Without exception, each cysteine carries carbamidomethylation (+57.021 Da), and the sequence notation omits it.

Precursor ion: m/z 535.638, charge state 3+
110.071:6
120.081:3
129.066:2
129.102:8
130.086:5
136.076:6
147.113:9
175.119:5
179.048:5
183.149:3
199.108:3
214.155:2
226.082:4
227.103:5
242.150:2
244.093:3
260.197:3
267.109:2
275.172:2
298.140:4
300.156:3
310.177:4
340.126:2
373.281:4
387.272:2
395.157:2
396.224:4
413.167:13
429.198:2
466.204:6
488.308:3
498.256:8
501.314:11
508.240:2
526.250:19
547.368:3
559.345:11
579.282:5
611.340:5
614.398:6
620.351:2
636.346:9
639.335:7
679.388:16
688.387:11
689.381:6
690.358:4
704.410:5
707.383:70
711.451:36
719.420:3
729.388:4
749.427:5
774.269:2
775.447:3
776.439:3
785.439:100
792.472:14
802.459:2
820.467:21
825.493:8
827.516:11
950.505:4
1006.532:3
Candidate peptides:
1) KLHEAGALPEADLIK (confident)
Modified residues: none; Molecular formula: C72H121N19O22; Theoretical neutral mass: 1603.8934 Da; Matched intensity: 65%; Cleavages seen: 9 of 14; Neutral mass: 1603.892 Da
Interpreted peaks:
110.071:6 (imm(H))
120.081:3 (?)
129.066:2 (internal AG)
129.102:8 (y1-H2O)
130.086:5 (y1-NH3)
136.076:6 (?)
147.113:9 (y1)
175.119:5 (?)
179.048:5 (?)
183.149:3 (?)
199.108:3 (internal PE-CO)
214.155:2 (?)
226.082:4 (?)
227.103:5 (internal PE)
242.150:2 (internal GAL)
244.093:3 (?)
260.197:3 (y2)
267.109:2 (internal HE)
275.172:2 (?)
298.140:4 (internal PEA)
300.156:3 (internal ADL)
310.177:4 (?)
340.126:2 (?)
373.281:4 (y3)
387.272:2 (?)
395.157:2 (?)
396.224:4 (?)
413.167:13 (internal PEAD)
429.198:2 (internal EADL)
466.204:6 (?)
488.308:3 (y4)
498.256:8 (?)
501.314:11 (?)
508.240:2 (?)
526.250:19 (internal PEADL)
547.368:3 (?)
559.345:11 (y5)
579.282:5 (?)
611.340:5 (?)
614.398:6 (?)
620.351:2 (?)
636.346:9 (b6)
639.335:7 (internal PEADLI)
679.388:16 (a7)
688.387:11 (y6)
689.381:6 (?)
690.358:4 (b7-NH3)
704.410:5 (?)
707.383:70 (b7)
711.451:36 (?)
719.420:3 (?)
729.388:4 (?)
749.427:5 (?)
774.269:2 (?)
775.447:3 (?)
776.439:3 (?)
785.439:100 (y7)
792.472:14 (a8)
802.459:2 (b8-H2O)
820.467:21 (b8)
825.493:8 (?)
827.516:11 (?)
950.505:4 (?)
1006.532:3 (?)

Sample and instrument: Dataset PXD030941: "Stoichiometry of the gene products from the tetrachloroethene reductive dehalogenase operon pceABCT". The proteins had been digested by trypsin. The spectra were recorded on Orbitrap Exploris 480.